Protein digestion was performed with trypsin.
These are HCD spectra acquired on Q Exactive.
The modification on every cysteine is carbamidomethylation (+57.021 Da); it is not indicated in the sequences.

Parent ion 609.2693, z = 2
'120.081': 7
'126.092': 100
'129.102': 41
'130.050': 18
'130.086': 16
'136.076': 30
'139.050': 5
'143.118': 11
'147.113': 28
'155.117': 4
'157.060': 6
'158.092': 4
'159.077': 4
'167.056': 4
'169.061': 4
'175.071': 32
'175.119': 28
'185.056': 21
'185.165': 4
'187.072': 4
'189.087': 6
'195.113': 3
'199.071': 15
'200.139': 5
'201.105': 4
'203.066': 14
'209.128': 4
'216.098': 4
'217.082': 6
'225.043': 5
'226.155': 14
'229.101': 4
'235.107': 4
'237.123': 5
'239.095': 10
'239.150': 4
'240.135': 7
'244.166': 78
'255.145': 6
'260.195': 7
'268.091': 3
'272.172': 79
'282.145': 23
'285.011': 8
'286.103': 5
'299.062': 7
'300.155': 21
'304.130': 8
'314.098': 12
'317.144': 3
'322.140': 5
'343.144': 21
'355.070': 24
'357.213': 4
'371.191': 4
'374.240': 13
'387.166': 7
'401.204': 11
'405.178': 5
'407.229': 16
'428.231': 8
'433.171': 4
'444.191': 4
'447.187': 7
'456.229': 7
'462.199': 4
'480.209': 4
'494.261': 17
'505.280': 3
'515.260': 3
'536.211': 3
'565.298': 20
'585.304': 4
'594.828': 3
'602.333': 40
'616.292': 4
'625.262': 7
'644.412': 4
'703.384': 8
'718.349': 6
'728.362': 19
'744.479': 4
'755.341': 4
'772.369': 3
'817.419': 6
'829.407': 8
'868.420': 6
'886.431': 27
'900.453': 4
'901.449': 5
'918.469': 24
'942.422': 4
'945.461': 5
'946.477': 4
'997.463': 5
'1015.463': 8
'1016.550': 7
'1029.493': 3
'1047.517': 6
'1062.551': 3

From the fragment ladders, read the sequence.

The precursor is at m/z 609.2693, its charge is 2+, and its neutral mass is 1216.524 Da.

The y series goes from the C-terminus, and its starting value is water plus a proton (19.018):
y1 147.113: +128.095 = K
y2 244.166: +97.053 = P
y3 407.229: +163.063 = Y
y4 494.261: +87.032 = S
y5 565.298: +71.037 = A
y6 728.362: +163.064 = Y
y7 829.407: +101.045 = T
y8 886.431: +57.024 = G
Interval from the last y ion to the full peptide (MH+): 331.10 = residues left unassigned

Reading, N- to C-terminus: [331.10]GTYASYPK (unresolved stretches are given as masses).

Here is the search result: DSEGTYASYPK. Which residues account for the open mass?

331.10 Da is DSE, whose residues add up to 331.102.
The whole peptide comes to 1216.525 Da, against 1216.524 measured.

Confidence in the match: very strong
Labelled peaks:
- y1-H2O, 129.102
- y1-NH3, 130.086
- imm(Y), 136.076
- y1, 147.113
- a2, 175.071
- b2-H2O, 185.056
- b2, 203.066
- y2-H2O, 226.155
- y2, 244.166
- internal GTY-H2O, 304.130
- b3-H2O, 314.098
- internal GTY, 322.140
- y3, 407.229
- y4, 494.261
- y5, 565.298
- y6, 728.362
- y7, 829.407
- y8-H2O, 868.420
- y8, 886.431
- y9-H2O, 997.463